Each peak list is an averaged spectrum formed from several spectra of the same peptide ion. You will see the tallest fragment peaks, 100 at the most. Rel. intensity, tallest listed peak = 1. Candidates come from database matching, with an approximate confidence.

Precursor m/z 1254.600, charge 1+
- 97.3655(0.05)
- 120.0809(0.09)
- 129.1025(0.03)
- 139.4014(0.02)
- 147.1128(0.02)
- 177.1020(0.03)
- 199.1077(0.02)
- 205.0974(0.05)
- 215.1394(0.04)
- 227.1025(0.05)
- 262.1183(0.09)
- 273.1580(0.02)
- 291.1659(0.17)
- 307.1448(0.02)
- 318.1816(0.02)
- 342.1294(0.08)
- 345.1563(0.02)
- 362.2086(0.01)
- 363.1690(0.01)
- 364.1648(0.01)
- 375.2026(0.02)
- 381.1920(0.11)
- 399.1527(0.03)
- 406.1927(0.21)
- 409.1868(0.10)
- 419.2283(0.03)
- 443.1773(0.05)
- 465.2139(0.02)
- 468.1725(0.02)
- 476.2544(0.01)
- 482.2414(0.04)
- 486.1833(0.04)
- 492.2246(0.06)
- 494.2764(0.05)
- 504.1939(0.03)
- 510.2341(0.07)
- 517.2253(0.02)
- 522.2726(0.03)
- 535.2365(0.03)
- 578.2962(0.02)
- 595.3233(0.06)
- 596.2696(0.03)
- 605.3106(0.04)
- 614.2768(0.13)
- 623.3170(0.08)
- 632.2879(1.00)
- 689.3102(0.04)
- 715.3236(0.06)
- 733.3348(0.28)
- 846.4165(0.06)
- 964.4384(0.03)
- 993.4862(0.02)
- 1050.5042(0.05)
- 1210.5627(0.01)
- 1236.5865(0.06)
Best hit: GFGFITPEDGSK
Certainty: 0.99
Mods: none
Elemental formula: C57H83N13O19
Calculated monoisotopic mass: 1253.5928 Da
Explained intensity: 87%
Bond coverage: 9 of 11
Organism: Escherichia coli
Order not fixed by the main ion series: G1-F2, G10-S11
Peak annotations:
ion	m/z
F immonium	120.0809
y1-H2O	129.1025
y1	147.1128
a2	177.1020
internal-TP	199.1077
b2	205.0974
internal-IT	215.1394
internal-PE	227.1025
b3	262.1183
y3-H2O	273.1580
y3	291.1659
internal-GFI	318.1816
internal-PED	342.1294
internal-FIT	362.2086
a4	381.1920
internal-PEDG	399.1527
y4	406.1927
b4	409.1868
internal-GFIT	419.2283
internal-TPED	443.1773
internal-PEDGS	486.1833
a5	494.2764
b5	522.2726
y5	535.2365
a6	595.3233
b6-H2O	605.3106
y6-H2O	614.2768
b6	623.3170
y6	632.2879
y7-H2O	715.3236
y7	733.3348
y8	846.4165
b9	964.4384
y9	993.4862
y10	1050.5042
prec-H2O	1236.5865

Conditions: The biological material was derived from Escherichia coli. How were the ions fragmented? By HCD.